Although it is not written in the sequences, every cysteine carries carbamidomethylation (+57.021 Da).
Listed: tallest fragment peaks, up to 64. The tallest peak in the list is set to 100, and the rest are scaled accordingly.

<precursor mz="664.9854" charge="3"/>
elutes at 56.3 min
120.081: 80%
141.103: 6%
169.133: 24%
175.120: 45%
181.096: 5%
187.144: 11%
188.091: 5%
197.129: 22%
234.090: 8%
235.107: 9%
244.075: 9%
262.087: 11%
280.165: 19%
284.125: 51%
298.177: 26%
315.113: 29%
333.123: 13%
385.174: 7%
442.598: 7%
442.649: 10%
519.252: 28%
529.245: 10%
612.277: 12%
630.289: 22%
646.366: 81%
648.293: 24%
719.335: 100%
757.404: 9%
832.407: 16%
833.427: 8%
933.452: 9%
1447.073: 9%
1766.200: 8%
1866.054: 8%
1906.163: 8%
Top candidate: CTAPVTPADFTLAETQDR [99%]
Molecular formula: C84H133N23O31S
Matched intensity: 75%
Bond coverage: 10 of 17
Source protein: PpiC domain-containing protein (HMPREF9195_01846, A0AA87TEE2)
Order not shown by the fragments: C1-T2, P4-V5, P7-F10, T15-D17
Ions assigned:
175.120  y1
519.252  y4
648.293  y5
719.335  y6
832.407  y7
933.452  y8
262.087  b2
333.123  b3
529.245  b5
630.289  b6
244.075  b2-18
315.113  b3-18
612.277  b6-18
234.090  a2
169.133  PV-28 internal
197.129  PV internal
280.165  PVT-18 internal
284.125  PAD internal
298.177  PVT internal
385.174  TPAD internal
120.081  imm F

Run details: Sample details: material: cell pellet. The protease used was trypsin. Acquired on Q Exactive.